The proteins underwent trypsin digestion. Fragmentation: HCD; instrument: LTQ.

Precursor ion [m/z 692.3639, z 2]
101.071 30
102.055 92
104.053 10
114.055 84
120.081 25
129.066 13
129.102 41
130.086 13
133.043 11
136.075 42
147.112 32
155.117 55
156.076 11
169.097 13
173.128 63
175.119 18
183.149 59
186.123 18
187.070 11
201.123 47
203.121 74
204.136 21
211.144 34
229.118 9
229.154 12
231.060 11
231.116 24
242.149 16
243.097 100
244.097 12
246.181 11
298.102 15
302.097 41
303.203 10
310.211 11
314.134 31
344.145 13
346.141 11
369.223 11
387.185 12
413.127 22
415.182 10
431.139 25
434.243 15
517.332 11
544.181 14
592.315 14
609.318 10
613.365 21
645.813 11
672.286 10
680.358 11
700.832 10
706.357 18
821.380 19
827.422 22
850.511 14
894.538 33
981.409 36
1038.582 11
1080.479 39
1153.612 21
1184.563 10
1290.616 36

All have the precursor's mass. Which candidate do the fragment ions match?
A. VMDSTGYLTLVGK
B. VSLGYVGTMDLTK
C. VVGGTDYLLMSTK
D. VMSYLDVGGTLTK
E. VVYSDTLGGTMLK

A, sequence VMDSTGYLTLVGK. Matched b and y ions per candidate: 9 for A, 1 for B, 1 for C, 3 for D and 1 for E.

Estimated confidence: 99%
Ions assigned:
y1	147.112
y2	204.136
y3	303.203
y5	517.332
y8	850.511
y10	1038.582
y11	1153.612
b2	231.116
b3	346.141
y1-18	129.102
y1-17	130.086
y2-18	186.123
a2	203.121
immonium M	104.053
immonium Y	136.075